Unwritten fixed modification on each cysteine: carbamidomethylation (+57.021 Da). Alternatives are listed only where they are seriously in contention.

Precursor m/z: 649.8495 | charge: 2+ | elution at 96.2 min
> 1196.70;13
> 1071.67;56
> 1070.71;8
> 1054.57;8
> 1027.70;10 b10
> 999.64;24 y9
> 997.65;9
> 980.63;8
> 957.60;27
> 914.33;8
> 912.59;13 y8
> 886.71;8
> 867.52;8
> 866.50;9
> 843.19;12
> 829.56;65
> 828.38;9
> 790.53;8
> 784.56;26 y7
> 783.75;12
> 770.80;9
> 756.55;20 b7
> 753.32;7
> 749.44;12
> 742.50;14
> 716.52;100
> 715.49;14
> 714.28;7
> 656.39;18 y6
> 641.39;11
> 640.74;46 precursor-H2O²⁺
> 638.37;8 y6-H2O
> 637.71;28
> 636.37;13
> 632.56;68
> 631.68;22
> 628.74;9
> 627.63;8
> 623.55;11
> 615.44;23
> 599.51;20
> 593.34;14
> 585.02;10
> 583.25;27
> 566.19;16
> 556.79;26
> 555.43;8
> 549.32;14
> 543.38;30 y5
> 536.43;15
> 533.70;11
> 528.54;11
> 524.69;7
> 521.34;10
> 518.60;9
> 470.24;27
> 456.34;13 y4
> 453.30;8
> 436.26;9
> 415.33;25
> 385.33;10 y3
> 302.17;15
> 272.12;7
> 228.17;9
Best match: DALSQQLSALSR(+10.01) (confidence 99%)
Modifications: a heavy SILAC label on R12
Theoretical neutral mass: 1297.6865 Da
Share of listed intensity explained: 19%
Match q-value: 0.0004
Organism: Staphylococcus aureus
Neutral mass: 1297.684 Da
Order not shown by the fragments: D1-L3, S11-R12

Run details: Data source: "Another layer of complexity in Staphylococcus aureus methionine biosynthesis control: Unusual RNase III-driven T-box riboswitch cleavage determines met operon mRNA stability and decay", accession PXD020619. The specimen is from Staphylococcus aureus subsp. aureus str. Newman. Digested with trypsin. These are CID spectra. Low-resolution MS/MS; allow 0.5 m/z on fragment masses.